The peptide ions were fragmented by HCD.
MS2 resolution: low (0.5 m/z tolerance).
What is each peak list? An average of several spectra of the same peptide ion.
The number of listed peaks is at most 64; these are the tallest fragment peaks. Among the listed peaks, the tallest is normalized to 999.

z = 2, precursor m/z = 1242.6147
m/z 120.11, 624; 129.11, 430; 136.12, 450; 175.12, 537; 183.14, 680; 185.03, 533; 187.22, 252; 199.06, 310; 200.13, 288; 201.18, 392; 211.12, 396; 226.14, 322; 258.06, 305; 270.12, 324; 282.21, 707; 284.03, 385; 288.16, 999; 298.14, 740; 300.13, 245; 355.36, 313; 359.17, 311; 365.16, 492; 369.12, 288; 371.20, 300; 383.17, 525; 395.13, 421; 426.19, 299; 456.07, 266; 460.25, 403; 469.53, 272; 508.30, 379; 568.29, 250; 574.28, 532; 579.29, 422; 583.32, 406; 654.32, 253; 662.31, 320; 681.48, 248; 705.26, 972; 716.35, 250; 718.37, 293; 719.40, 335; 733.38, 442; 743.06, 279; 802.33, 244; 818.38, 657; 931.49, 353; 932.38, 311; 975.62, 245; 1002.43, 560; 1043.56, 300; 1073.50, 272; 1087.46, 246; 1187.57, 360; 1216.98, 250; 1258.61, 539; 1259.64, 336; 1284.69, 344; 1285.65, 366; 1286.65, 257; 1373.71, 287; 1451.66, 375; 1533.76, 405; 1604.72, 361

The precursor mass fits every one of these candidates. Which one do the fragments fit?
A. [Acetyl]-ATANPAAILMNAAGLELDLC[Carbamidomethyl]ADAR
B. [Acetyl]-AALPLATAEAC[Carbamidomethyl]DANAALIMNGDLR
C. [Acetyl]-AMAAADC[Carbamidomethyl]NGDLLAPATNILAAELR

Option B. Tally of matched b and y ions: 3 for A, 19 for B and 3 for C.

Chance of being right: 99%
Ions assigned: 175.12 is y_1, 288.16 is y_2, 460.25 is y_4, 574.28 is y_5, 705.26 is y_6, 818.38 is y_7, 931.49 is y_8, 1002.43 is y_9, 1073.50 is y_10, 1187.57 is y_11, 1258.61 is y_12, 1373.71 is y_13, 1533.76 is y_14, 1604.72 is y_15, 185.03 is b_2, 298.14 is b_3, 395.13 is b_4, 508.30 is b_5, 579.29 is b_6, 662.31 is b_7-H2O, 733.38 is b_8-H2O, 270.12 is a_3, 1259.64 is y_12 isotope